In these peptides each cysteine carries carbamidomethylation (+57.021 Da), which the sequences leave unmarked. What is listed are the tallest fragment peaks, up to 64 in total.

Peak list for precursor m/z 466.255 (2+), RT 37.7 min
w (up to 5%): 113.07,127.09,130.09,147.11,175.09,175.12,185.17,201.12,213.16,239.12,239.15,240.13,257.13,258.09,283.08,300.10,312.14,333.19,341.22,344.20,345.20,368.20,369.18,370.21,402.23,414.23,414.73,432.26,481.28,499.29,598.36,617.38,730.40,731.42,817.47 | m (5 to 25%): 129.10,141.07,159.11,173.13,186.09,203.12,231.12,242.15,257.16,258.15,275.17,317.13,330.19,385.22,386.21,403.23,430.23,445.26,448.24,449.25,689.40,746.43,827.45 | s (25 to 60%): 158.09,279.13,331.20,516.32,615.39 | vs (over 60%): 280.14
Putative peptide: NAMVLQQK (0.99)
Calculated mass: 930.4957 Da
Explained intensity: 39%
Cleavages seen: 7 of 7
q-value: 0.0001
Precursor neutral mass: 930.495 Da
Peak identities:
y1-H2O 129.10
y1-NH3 130.09
y1 147.11
a2 158.09
b2 186.09
y2-H2O 257.16
y2-NH3 258.15
y2 275.17
b3-NH3 300.10
b3 317.13
int VLQ 341.22
int MVL 344.20
int LQQ 370.21
y3-H2O 385.22
y3-NH3 386.21
y3 403.23
y4-NH3 499.29
y4 516.32
y5-NH3 598.36
y5 615.39
y6 746.43
y7 817.47

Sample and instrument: Species sampled: Mycobacterium tuberculosis H37Rv. Peptides were produced with trypsin as the protease. Acquired on Orbitrap Eclipse.